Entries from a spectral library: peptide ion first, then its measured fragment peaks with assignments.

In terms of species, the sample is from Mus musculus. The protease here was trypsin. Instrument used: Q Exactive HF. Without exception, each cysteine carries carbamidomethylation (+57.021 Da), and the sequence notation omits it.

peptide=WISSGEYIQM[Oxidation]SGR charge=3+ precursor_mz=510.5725
101.071	9	imm. Q
102.055	4	imm. E
110.072	4	?
120.081	56	?
129.102	85	?
130.086	16	?
136.076	100	imm. Y
147.113	26	?
159.092	14	imm. W
173.092	8	?
175.119	18	y1+
187.072	7	?
187.087	4	?
201.123	49	?
232.139	4	y2+
233.092	10	?
233.165	25	?
234.145	10	?
249.160	4	?
255.148	8	?
258.145	4	?
272.175	32	a2+
275.171	9	?
278.114	17	?
288.631	4	y5-H2O++
306.160	4	?
308.160	9	?
319.172	14	y3+
326.171	14	?
332.192	5	?
349.151	10	?
379.198	10	?
387.231	12	?
387.694	9	?
395.205	8	?
395.707	15	?
402.209	13	y4-CH4SO+
417.214	8	?
419.243	8	?
445.277	13	?
452.250	13	?
452.750	39	?
457.743	4	?
466.209	15	y4+
501.259	10	?
501.749	7	?
513.242	9	b5-H2O+
530.268	31	y5-CH4SO+
532.328	5	?
558.361	20	?
577.238	9	y5-NH3+
594.267	35	y5+
631.337	8	?
643.352	10	y6-CH4SO+
660.301	12	b6+
661.312	17	?
662.313	20	?
707.349	8	y6+
742.480	12	?
760.384	23	?
789.402	13	?
790.407	19	?
791.410	25	?
873.468	4	?
Probability: 99%